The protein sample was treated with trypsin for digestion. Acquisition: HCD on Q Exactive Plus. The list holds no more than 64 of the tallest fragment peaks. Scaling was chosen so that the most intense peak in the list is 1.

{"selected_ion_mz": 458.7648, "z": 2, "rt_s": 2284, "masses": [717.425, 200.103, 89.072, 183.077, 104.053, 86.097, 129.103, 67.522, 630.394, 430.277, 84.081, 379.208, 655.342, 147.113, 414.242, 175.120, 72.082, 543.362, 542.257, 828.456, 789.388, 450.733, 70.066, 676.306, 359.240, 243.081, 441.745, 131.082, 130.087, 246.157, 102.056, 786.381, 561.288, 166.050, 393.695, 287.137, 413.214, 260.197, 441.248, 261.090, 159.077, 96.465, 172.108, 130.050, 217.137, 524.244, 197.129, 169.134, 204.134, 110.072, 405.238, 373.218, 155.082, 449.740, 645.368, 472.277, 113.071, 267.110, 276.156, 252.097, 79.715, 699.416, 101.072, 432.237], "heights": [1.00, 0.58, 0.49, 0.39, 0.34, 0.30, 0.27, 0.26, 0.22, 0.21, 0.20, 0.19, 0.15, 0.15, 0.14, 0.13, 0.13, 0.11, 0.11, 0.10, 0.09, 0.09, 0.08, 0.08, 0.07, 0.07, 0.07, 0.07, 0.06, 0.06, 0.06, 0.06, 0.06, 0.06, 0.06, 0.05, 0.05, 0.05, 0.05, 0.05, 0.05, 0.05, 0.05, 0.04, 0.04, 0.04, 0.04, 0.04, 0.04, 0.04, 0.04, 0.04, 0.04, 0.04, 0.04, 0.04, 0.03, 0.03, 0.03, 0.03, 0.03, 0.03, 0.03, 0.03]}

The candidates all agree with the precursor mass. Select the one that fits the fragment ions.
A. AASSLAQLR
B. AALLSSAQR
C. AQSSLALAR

Answer: C
In terms of matched b and y ions, the counts are 1 for A, 1 for B and 9 for C.

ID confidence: firm
Peak annotations:
- 175.12: y1 +R
- 246.16: y2 +A
- 359.24: y3 +L
- 430.28: y4 +A
- 543.36: y5 +L
- 630.39: y6 +S
- 717.43: y7 +S
- 200.10: b2 +AQ
- 287.14: b3 +S
- 699.42: y7-H2O
- 828.46: y8-NH3
- 414.24: y8-H2O++
- 183.08: b2-NH3
- 172.11: a2
- 86.10: Imm-L/I
- 101.07: Imm-Q